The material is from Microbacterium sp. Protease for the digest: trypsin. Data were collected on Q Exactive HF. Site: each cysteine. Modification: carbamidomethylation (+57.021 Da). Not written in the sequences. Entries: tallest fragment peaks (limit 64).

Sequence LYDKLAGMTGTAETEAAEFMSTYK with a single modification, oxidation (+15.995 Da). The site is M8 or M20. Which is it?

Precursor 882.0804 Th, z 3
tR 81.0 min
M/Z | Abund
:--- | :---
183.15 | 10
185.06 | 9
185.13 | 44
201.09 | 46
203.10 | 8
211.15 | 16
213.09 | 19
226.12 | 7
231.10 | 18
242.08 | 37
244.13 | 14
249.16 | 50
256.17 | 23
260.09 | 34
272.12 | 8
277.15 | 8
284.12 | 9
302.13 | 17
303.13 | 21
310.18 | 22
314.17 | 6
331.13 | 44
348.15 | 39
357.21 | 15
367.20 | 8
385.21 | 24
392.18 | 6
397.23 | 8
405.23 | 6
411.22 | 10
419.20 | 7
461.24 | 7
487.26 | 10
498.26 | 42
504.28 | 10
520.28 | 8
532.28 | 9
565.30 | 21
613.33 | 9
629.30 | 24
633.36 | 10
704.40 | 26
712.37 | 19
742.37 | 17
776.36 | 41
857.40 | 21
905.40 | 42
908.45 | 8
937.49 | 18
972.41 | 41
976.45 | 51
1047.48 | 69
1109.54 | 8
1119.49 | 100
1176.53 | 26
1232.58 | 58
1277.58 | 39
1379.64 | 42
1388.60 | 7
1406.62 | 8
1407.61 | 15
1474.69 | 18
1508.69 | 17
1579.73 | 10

The position is M8, as in LYDKLAGM(+15.99)TGTAETEAAEFMSTYK. Putting the modification on M8 matches y7+ at 905.40, y8+ at 976.45 and y9+ at 1047.48; putting it on M20 does not.

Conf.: 0.85
Not ruled out: LYDKLSGMTGTAETEAAEFMSTYK - 0.15
Ions assigned (top candidate): a2+ (249.16) | int. EAA (272.12) | b2+ (277.15) | int. TAE-H2O (284.12) | int. TAE (302.13) | y2+ (310.18) | int. AEF (348.15) | int. DKL (357.21) | b3+ (392.18) | y3+ (411.22) | int. AAEF (419.20) | y4+ (498.26) | b4+ (520.28) | y5+ (629.30) | b5+ (633.36) | b6+ (704.40) | y6+ (776.36) | y7+ (905.40) | b8+ (908.45) | y8+ (976.45) | y9+ (1047.48) | y10+ (1176.53) | y11+ (1277.58) | y12-H2O+ (1388.60) | y12+ (1406.62) | b15-H2O+ (1579.73)